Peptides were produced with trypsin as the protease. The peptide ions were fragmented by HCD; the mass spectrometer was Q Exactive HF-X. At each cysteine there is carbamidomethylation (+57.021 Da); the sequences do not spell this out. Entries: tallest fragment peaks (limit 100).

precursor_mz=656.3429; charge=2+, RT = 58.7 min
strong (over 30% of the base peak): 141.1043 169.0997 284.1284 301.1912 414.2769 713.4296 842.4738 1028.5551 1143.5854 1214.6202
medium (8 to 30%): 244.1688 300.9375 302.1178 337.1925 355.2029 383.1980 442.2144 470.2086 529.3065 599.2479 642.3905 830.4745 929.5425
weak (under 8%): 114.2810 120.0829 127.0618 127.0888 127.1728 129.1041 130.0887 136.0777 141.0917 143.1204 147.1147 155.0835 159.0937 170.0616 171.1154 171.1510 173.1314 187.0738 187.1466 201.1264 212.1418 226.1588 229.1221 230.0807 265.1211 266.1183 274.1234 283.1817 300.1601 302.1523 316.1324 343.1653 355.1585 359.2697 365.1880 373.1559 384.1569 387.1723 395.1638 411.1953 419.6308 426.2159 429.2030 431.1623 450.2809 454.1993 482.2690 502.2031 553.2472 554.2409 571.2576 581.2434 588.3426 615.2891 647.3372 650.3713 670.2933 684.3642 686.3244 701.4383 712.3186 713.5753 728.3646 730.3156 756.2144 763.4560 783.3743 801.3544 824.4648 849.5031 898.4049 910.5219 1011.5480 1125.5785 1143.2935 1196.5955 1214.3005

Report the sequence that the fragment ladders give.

Precursor: m/z 656.3429; charge: 2+; neutral mass: 1310.671 Da.

y series from the C-terminal end, starting value H2O + H+ (19.018):
y1 147.1147: +128.0969 = K
y2 244.1688: +97.0541 = P
y3 301.1912: +57.0224 = G
y4 414.2769: +113.0857 = L/I
y5 529.3065: +115.0296 = D
y6 642.3905: +113.0840 = L/I
y7 713.4296: +71.0391 = A
y8 842.4738: +129.0442 = E
y9 1028.5551: +186.0813 = W
y10 1143.5854: +115.0303 = D
y11 1214.6202: +71.0348 = A
From the last y ion to the intact peptide (MH+): 97.06 = P

b series, read from the N-terminus, starting from a proton (1.007):
b2 169.0997: +168.0924 = possibly A + P
b3 284.1284: +115.0287 = D
b4 470.2086: +186.0802 = W
b5 599.2479: +129.0393 = E
b6 670.2933: +71.0454 = A
b7 783.3743: +113.0810 = L/I
b8 898.4049: +115.0306 = D

The matched peptide is PADWEALDIGPK, calculated mass 1310.651 Da. Telling L from I takes more than these masses.

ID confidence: 99%
What each peak is:
127.0888  int. GP-CO
129.1041  y1-H2O
130.0887  y1-NH3
141.1043  a2
143.1204  int. IG-CO
147.1147  y1
155.0835  int. GP
159.0937  imm(W)
169.0997  b2
171.1154  int. IG
187.0738  int. AD
201.1264  int. LD-CO
226.1588  y2-H2O
229.1221  int. LD
244.1688  y2
266.1183  b3-H2O
274.1234  int. DW-CO
283.1817  y3-H2O
284.1284  b3
300.1601  int. ALD
301.1912  y3
302.1178  int. DW
316.1324  int. WE
373.1559  int. ADW
383.1980  int. DIGP
387.1723  int. WEA
414.2769  y4
429.2030  int. EALD
431.1623  int. DWE
442.2144  a4
470.2086  b4
502.2031  int. ADWE
529.3065  y5
571.2576  a5
581.2434  b5-H2O
599.2479  b5
642.3905  y6
647.3372  precursor-H2O²⁺
670.2933  b6
713.4296  y7
783.3743  b7
824.4648  y8-H2O
842.4738  y8
898.4049  b8
1028.5551  y9
1125.5785  y10-H2O
1143.5854  y10
1214.6202  y11